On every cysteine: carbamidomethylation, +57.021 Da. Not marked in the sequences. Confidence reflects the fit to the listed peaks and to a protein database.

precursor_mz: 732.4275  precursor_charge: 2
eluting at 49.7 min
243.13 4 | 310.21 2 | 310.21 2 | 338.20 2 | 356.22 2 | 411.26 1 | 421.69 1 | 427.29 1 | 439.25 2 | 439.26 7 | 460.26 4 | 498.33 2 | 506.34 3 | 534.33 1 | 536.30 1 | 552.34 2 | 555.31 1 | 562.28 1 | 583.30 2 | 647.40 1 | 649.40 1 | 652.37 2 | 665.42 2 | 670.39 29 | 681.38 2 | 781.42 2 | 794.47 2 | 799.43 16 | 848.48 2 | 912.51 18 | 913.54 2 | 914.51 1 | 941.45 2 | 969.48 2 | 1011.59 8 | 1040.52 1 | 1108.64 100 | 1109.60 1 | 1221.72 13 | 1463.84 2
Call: ELLPVLEPIAQGGK
Certainty: 99%
Alternatives: nothing close
Molecular formula: C67H114N16O20
Monoisotopic mass: 1462.8395 Da
Mass error: +0.6 ppm
Intensity explained: 87%
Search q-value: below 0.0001
Protein match: Chaperonin GroEL (groL, A0A3M7TK91)
Species: Chryseobacterium nematophagum
Precursor neutral mass: 1462.840 Da
Marked peaks: 460.26 y5, 670.39 y7, 799.43 y8, 912.51 y9, 1011.59 y10, 1108.64 y11, 1221.72 y12, 243.13 b2, 356.22 b3, 552.34 b5, 665.42 b6, 794.47 b7, 781.42 y8-H2O, 338.20 b3-H2O, 534.33 b5-H2O, 647.40 b6-H2O, 1463.84 prec, 310.21 internal LPV, 439.26 internal PVLE, 536.30 internal PVLEP

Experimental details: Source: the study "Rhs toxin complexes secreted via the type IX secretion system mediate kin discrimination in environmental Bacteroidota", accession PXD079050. Taxonomy: Chryseobacterium nematophagum. The sample: material: culture supernatant (secreted proteins); genotype: wild type; time: overnight culture; extract: TCA precipitation. Cleavage enzyme: trypsin. Measured on timsTOF HT.